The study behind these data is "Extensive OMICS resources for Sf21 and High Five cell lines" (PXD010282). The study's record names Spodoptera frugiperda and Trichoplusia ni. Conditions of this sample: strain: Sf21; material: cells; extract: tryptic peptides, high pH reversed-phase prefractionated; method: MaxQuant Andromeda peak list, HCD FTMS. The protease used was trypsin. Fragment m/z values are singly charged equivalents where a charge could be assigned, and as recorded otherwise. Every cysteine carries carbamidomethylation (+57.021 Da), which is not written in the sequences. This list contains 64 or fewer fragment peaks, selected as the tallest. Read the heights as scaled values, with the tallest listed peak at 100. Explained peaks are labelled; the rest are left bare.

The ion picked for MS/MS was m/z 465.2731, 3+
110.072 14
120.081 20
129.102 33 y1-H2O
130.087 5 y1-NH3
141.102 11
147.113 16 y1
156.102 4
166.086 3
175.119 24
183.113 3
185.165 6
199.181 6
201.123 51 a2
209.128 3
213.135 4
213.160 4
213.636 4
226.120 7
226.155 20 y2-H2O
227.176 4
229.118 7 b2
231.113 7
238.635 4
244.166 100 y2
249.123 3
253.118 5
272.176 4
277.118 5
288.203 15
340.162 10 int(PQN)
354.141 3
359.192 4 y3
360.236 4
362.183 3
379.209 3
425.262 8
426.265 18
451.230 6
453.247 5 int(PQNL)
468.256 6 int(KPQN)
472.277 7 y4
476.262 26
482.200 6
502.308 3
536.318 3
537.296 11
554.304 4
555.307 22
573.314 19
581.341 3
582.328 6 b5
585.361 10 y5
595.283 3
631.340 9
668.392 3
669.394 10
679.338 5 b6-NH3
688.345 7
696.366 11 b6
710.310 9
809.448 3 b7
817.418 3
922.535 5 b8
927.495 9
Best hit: DIKPQNLLLDPK
Confidence in the match: 99%
Elemental formula: C63H108N16O19 | Theoretical neutral mass: 1392.7977 Da | Mass error: -0.1 ppm | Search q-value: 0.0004 | Order not fixed by the main ion series: D1-I2, K3-Q5